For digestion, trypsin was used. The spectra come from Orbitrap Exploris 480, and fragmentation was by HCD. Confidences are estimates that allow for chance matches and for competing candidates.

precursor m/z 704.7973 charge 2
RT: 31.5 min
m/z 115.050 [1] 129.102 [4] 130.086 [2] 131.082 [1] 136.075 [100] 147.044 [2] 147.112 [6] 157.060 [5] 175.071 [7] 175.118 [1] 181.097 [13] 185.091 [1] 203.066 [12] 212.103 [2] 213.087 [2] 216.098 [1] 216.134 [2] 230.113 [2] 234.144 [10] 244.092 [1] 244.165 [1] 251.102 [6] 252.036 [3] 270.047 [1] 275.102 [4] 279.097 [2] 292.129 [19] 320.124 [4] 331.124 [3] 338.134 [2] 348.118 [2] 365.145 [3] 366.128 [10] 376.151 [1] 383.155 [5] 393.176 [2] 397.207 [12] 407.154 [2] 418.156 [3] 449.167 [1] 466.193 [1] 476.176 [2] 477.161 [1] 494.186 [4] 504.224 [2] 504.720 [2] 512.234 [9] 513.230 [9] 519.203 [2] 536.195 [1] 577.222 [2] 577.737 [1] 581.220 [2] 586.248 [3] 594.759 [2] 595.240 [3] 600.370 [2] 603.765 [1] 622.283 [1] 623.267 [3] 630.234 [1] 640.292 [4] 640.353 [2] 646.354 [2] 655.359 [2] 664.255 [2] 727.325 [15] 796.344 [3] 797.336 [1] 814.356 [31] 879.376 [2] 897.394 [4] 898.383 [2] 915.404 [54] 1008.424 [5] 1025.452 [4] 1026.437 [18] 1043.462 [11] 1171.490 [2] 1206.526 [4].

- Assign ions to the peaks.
  147.11 → y(1)
234.14 → y(2)
397.21 → y(3)
512.23 → y(4)
640.29 → y(5)
727.33 → y(6)
814.36 → y(7)
915.40 → y(8)
1043.46 → y(9)
1206.53 → y(10)
603.77 → y(10)^2
203.07 → b(2)
366.13 → b(3)
494.19 → b(4)
595.24 → b(5)
129.10 → y(1)-H2O
130.09 → y(1)-NH3
216.13 → y(2)-H2O
622.28 → y(5)-H2O
623.27 → y(5)-NH3
796.34 → y(7)-H2O
797.34 → y(7)-NH3
897.39 → y(8)-H2O
898.38 → y(8)-NH3
1025.45 → y(9)-H2O
1026.44 → y(9)-NH3
513.23 → y(9)-H2O^2
594.76 → y(10)-H2O^2
348.12 → b(3)-H2O
476.18 → b(4)-H2O
477.16 → b(4)-NH3
577.22 → b(5)-H2O
664.26 → b(6)-H2O
175.07 → a(2)
338.13 → a(3)
466.19 → a(4)
212.10 → internal-QT-H2O
216.10 → internal-SQ
230.11 → internal-QT
244.09 → internal-QD
251.10 → internal-YS
279.10 → internal-DY
292.13 → internal-YQ
331.12 → internal-SQD
393.18 → internal-YQT
407.15 → internal-DYQ
418.16 → internal-SSQD
136.08 → imm. Y

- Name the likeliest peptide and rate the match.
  {"SDYQTSSQDYSK": "99%"}

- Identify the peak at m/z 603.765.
  Identity of m/z 603.765: y(10)^2 - the last 10 residues (YQTSSQDYSK), charge 2+.

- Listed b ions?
  b2, b3, b4 and b5.

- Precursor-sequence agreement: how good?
  Theoretical m/z = 704.7968, thus error = +0.7 ppm.